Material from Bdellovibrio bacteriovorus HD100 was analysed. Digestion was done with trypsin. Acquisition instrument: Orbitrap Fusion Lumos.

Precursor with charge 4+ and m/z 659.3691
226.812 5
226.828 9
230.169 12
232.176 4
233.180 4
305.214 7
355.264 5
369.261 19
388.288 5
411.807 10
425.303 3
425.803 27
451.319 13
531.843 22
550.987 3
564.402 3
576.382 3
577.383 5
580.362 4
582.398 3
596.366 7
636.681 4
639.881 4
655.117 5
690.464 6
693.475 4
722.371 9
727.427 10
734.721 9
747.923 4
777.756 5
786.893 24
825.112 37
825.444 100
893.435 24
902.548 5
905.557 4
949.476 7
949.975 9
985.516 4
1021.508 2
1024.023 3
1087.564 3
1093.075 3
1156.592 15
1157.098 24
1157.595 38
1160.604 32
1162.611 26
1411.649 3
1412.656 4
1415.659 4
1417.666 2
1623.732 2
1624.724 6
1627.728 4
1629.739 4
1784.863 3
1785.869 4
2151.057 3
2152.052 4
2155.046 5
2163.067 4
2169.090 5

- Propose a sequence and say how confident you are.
  (+304.21)-K(+304.21)LPDESSGAREEFEK(+304.21)
How sure: 99%

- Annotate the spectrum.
  305.214: whole tag
369.261: b1^2
425.803: b2^2
451.319: y1
531.843: b4^2
580.362: y2
596.366: b5^2
636.681: b12^3
639.881: b6^2
655.117: prec-NH3^4
722.371: y10^2
727.427: y3
786.893: y11^2
949.476: y14^2
949.975: y14^2 iso1
985.516: y5
1784.863: y13
1785.869: y13 iso1

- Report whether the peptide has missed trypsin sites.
  No cut occurred after K1 and R10, so the count is 2.

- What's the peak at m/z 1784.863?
  Assignment for m/z 1784.863: y13, i.e. the last 13 residues (PDESSGAREEFEK), charge 1+.

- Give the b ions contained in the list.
  b1, b2, b4, b5, b6 and b12.